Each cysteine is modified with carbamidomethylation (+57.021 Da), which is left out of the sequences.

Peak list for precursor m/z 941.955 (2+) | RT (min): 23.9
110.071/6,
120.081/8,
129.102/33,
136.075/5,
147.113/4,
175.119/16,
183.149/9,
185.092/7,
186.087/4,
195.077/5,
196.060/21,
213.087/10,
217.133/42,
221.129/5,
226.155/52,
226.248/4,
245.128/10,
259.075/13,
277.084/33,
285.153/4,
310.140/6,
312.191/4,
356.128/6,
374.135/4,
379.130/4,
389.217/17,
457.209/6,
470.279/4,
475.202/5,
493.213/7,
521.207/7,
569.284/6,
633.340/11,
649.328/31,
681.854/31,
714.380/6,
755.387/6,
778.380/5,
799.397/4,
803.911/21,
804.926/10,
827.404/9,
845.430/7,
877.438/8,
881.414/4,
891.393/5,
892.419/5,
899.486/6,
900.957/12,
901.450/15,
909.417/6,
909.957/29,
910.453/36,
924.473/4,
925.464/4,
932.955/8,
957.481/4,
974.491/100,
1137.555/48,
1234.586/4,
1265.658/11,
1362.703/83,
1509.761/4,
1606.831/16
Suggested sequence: EM[Oxidation]PFPKYPVEPFTER (confidence 0.99)
PTMs: oxidation on M2
Monoisotopic mass: 1881.8971 Da
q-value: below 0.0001
Precursor neutral mass: 1881.895 Da
Annotated peaks: 175.119 (y1); 649.328 (y5); 778.380 (y6); 877.438 (y7); 974.491 (y8); 1137.555 (y9); 569.284 (y9++); 1265.658 (y10); 1362.703 (y11); 681.854 (y11++); 1509.761 (y12); 755.387 (y12++); 1606.831 (y13); 803.911 (y13++); 277.084 (b2); 374.135 (b3); 521.207 (b4); 909.417 (b7); 1234.586 (b10); 957.481 (y8-NH3); 213.087 (b2-CH4SO); 259.075 (b2-H2O); 310.140 (b3-CH4SO); 356.128 (b3-H2O); 457.209 (b4-CH4SO); 891.393 (b7-H2O); 493.213 (a4); 909.957 (parent-CH4SO++); 932.955 (parent-H2O++); 217.133 (int PF-CO); 226.155 (int PK); 245.128 (int PF); 389.217 (int PKY); 470.279 (int PFPK); 633.340 (int PFPKY); 714.380 (int PKYPVE); 120.081 (F immonium); 136.075 (Y immonium); 910.453 (parent-CH4SO++ 13C)

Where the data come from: Digestion: trypsin. Analysis was carried out on Orbitrap Exploris 480.